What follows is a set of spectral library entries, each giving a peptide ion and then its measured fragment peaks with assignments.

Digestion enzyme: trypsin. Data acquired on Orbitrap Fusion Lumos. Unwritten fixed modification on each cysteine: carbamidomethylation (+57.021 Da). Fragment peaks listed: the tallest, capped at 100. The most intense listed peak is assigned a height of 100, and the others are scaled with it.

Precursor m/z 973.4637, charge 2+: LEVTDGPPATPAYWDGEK
- [110.07,5]
- [110.94,6]
- [127.09,9] "internal GP-CO"
- [129.10,6] "y(1)-H2O"
- [139.09,5]
- [144.16,6]
- [147.11,9] "y(1)"
- [155.08,6] "internal GP"
- [169.10,12] "internal PA"
- [169.17,5]
- [183.11,7] "internal VT-H2O"
- [198.73,6]
- [201.12,10] "internal VT"
- [211.11,7]
- [215.14,49] "a(2)"
- [216.91,6]
- [218.67,7]
- [243.13,100] "b(2)"
- [252.13,9] "internal GPP"
- [262.15,7]
- [266.15,9]
- [274.10,13] "internal TDG"
- [312.16,7]
- [332.16,11] "internal PAY"
- [333.18,22] "y(3)"
- [342.20,12] "b(3)"
- [367.20,10] "internal PPAT"
- [406.92,6]
- [448.21,30] "y(4)"
- [465.18,7] "internal YWD"
- [474.33,25]
- [500.31,16]
- [633.27,19] "internal PAYWD"
- [634.28,43] "y(5)"
- [797.34,34] "y(6)"
- [947.42,12] "y(8)-H2O"
- [965.43,86] "y(8)"
- [999.45,11]
- [1048.45,8]
- [1066.49,13] "y(9)"
- [1138.54,11]
- [1234.57,41] "y(11)"
- [1331.62,78] "y(12)"
- [1388.65,15] "y(13)"
- [1389.64,17]
Confidence: 99%

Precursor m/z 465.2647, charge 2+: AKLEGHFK
- [101.07,3]
- [110.07,42] "Imm-H"
- [113.09,1]
- [120.07,1]
- [120.08,15] "Imm-F"
- [129.10,100] "y(1)-H2O"
- [130.09,9] "y(1)-NH3"
- [147.11,15] "y(1)"
- [155.12,3]
- [166.06,4]
- [167.09,3]
- [176.11,3]
- [177.10,4]
- [181.11,5]
- [183.11,3] "b(2)-NH3"
- [186.09,2]
- [192.08,6]
- [200.14,14] "b(2)"
- [203.12,4]
- [209.10,21]
- [212.68,2]
- [216.13,3]
- [221.10,4]
- [221.13,63]
- [223.16,3]
- [234.14,19]
- [239.05,2]
- [242.65,3]
- [249.12,7]
- [251.15,6]
- [270.18,6]
- [294.18,9] "y(2)"
- [295.21,4] "b(3)-H2O"
- [301.87,2]
- [313.22,4] "b(3)"
- [315.20,2]
- [324.13,6] "internal EGH"
- [342.15,3] "internal GHF"
- [345.21,2]
- [347.23,6]
- [362.15,2]
- [365.15,3]
- [386.68,5]
- [400.68,4]
- [409.22,7]
- [421.23,3] "y(7)-NH3²⁺"
- [431.24,5] "y(3)"
- [437.22,9]
- [441.96,2]
- [455.19,4]
- [469.73,4]
- [484.29,5]
- [488.26,10] "y(4)"
- [510.74,5]
- [529.26,6]
- [538.26,9]
- [556.28,7]
- [564.78,5]
- [584.28,7]
- [586.33,7]
- [592.25,6]
- [617.30,18] "y(5)"
- [618.31,3]
- [636.35,3] "b(6)"
- [663.28,3]
- [712.37,5] "y(6)-H2O"
- [730.39,53] "y(6)"
- [774.34,3]
- [782.34,2]
- [792.36,3]
- [801.41,7]
- [858.48,12] "y(7)"
- [893.39,2]
- [911.40,3]
- [920.46,3]
- [929.54,11]
- [938.46,14]
Confidence: 99%

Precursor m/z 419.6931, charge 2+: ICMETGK
- [102.05,2] "Imm-E"
- [104.05,5] "Imm-M"
- [110.07,3]
- [114.72,1]
- [116.02,2]
- [116.07,1]
- [120.08,3]
- [129.08,1]
- [129.10,16] "y(1)-H2O"
- [130.09,6] "y(1)-NH3"
- [131.11,2]
- [131.12,27]
- [133.04,10] "Imm-C(cam)"
- [146.06,1]
- [147.11,12] "y(1)"
- [156.83,1]
- [157.13,6]
- [161.04,1]
- [175.12,6]
- [183.11,1]
- [186.12,6] "y(2)-H2O"
- [186.18,1]
- [199.05,2]
- [201.10,3]
- [204.13,22] "y(2)"
- [213.09,2] "internal ET-H2O"
- [216.08,11]
- [229.10,2]
- [231.10,2] "internal ET"
- [233.09,4] "internal ME-CO"
- [246.13,18] "a(2)"
- [247.06,3]
- [248.12,2]
- [257.09,6]
- [261.09,8] "internal ME"
- [261.15,3]
- [264.08,12] "internal CM-CO"
- [274.12,12] "b(2)"
- [287.17,5] "y(3)-H2O"
- [292.08,17] "internal CM"
- [305.18,62] "y(3)"
- [354.14,2] "y(6)-H2O²⁺"
- [354.65,2]
- [362.14,6]
- [398.20,4]
- [402.17,2]
- [403.12,2]
- [416.21,15] "y(4)-H2O"
- [434.22,21] "y(4)"
- [436.21,2]
- [469.99,2]
- [505.14,2]
- [522.17,8] "internal CMET"
- [529.24,3]
- [546.24,2]
- [547.25,6] "y(5)-H2O"
- [561.18,3]
- [563.26,4]
- [564.26,4]
- [565.26,53] "y(5)"
- [579.19,3]
- [707.29,7] "y(6)-H2O"
- [708.27,6] "y(6)-NH3"
- [725.29,100] "y(6)"
- [738.36,2]
- [760.28,2]
Confidence: 99%